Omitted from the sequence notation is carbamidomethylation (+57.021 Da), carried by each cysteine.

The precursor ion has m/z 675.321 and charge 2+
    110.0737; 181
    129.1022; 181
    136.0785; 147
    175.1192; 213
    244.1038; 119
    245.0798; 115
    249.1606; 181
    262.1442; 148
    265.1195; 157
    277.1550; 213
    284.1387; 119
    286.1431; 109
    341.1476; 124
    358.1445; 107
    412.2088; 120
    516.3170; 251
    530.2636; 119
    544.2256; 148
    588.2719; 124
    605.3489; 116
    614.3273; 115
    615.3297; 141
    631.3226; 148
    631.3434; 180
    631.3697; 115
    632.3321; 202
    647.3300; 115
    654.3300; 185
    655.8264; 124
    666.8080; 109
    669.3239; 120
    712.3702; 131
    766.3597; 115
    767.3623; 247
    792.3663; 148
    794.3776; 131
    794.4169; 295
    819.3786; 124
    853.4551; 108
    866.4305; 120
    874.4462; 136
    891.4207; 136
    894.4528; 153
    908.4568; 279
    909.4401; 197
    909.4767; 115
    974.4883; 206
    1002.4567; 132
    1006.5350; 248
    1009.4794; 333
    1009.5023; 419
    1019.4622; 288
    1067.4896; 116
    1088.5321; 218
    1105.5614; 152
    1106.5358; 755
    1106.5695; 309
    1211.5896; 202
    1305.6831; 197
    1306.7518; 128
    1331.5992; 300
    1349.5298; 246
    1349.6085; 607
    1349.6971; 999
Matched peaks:
136.0785 → Imm-Y
175.1192 → y1
341.1476 → b4
516.3170 → y4
614.3273 → y5-NH3
631.3434 → y5
666.8080 → prec-NH3 2+
794.4169 → y6
891.4207 → y7-NH3
908.4568 → y7
1009.5023 → y8
1088.5321 → y9-H2O
1106.5358 → y9
Possible identities:
  AGDPTNYDEVIR, 99%
Modifications: none
Molecular formula: C57H88N16O22
Calculated monoisotopic mass: 1348.6259 Da
Backbone bonds with an ion: 7 of 11
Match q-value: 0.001
Neutral mass: 1348.627 Da
Residues the ladder does not order: A1-D3, E9-I11

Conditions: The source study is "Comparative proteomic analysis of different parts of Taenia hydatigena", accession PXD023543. Source species: Taenia hydatigena. Protease used: trypsin. The data come from TripleTOF 5600.